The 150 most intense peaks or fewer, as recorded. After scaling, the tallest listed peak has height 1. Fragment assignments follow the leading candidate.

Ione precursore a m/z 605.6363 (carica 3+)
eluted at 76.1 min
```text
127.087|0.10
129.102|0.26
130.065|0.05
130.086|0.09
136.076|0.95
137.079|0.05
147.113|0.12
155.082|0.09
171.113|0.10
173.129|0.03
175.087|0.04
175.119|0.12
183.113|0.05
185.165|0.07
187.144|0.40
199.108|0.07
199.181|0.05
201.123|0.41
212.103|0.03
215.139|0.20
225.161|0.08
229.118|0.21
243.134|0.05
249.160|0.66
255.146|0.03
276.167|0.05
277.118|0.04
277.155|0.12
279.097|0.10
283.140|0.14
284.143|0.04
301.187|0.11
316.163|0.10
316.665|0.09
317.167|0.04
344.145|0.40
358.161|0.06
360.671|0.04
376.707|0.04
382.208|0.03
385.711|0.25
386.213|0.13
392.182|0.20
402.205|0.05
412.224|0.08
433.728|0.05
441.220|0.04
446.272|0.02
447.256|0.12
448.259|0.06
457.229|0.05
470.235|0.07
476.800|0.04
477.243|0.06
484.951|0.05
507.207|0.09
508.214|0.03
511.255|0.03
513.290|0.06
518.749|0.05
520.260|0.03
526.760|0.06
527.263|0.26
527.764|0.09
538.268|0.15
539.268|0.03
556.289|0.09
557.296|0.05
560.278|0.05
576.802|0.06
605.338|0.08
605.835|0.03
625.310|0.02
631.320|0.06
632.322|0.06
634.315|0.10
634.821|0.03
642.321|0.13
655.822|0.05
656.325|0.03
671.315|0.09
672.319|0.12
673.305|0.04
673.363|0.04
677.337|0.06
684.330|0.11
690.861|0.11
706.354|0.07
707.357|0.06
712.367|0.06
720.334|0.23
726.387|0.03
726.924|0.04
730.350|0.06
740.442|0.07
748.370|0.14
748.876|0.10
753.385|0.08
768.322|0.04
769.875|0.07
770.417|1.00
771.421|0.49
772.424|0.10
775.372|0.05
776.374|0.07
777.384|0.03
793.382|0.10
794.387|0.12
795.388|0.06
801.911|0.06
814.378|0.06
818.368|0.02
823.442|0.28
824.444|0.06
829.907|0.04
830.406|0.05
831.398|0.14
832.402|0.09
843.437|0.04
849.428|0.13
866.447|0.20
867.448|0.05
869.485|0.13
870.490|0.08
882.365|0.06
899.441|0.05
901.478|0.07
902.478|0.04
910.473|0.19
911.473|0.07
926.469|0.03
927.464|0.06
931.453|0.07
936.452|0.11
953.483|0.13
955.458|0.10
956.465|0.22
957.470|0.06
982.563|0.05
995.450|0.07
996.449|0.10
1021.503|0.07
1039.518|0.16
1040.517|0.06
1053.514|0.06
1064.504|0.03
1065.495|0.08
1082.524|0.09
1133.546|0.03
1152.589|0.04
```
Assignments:
| m/z | ion |
|---|---|
| 129.102 | y1-H2O |
| 130.086 | y1-NH3 |
| 136.076 | Imm-Y |
| 137.079 | Imm-Y M+1 |
| 147.113 | y1 |
| 249.160 | a2 |
| 277.155 | b2 |
| 301.187 | y2-NH3 |
| 344.145 | int. DLD |
| 358.161 | int. DIE |
| 392.182 | b3 |
| 433.728 | y7^2 |
| 446.272 | y3 |
| 457.229 | int. DLDI |
| 477.243 | y8^2 |
| 507.207 | int. YDLD |
| 508.214 | int. YDLD M+1 |
| 655.822 | y11^2 |
| 656.325 | y11^2 M+1 |
| 712.367 | y5 |
| 769.875 | y13^2 |
| 849.428 | y7-NH3 |
| 866.447 | y7 |
| 867.448 | y7 M+1 |
| 936.452 | y8-NH3 |
| 953.483 | y8 |
| 1064.504 | y9-H2O |
| 1065.495 | y9-NH3 |
| 1082.524 | y9 |
Best candidate: LYDLDIESPGHEQK[+43.0058]K - 85%
Error: +1.3 ppm
Share of listed intensity explained: 27%
Bonds covered: 9 of 14
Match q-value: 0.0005
Observed mass: 1813.887 Da

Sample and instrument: Digest: trypsin. The instrument was Q Exactive HF, and the fragmentation method was HCD.